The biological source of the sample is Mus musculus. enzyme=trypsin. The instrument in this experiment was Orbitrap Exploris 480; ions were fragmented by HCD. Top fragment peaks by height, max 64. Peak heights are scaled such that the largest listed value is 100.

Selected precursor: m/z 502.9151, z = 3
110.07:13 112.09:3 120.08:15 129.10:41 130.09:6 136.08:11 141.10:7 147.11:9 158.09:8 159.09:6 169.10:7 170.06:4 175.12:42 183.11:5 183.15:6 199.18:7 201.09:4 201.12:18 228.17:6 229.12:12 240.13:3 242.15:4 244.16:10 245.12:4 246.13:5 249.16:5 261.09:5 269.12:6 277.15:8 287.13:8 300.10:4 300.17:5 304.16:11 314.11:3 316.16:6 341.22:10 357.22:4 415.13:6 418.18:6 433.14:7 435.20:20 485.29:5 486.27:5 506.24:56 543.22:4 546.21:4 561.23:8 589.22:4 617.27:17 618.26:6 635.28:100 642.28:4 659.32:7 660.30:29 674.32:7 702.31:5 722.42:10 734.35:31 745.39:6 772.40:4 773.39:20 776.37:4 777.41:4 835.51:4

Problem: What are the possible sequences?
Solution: {"VKEGMN(+0.98)IVEAMER": "95%"}

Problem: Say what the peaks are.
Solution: y1 (175.12), y2 (304.16), y3 (435.20), y4 (506.24), y5 (635.28), y6 (734.35), b2 (228.17), b6 (660.30), b7 (773.39), y1-NH3 (158.09), y2-NH3 (287.13), y3-NH3 (418.18), y5-H2O (617.27), b6-H2O (642.28), a7 (745.39), EA internal (201.09), N(+0.98)I-CO internal (201.12), N(+0.98)I internal (229.12), ME internal (261.09), EGMN(+0.98) internal (433.14), immonium R-NH3 (112.09)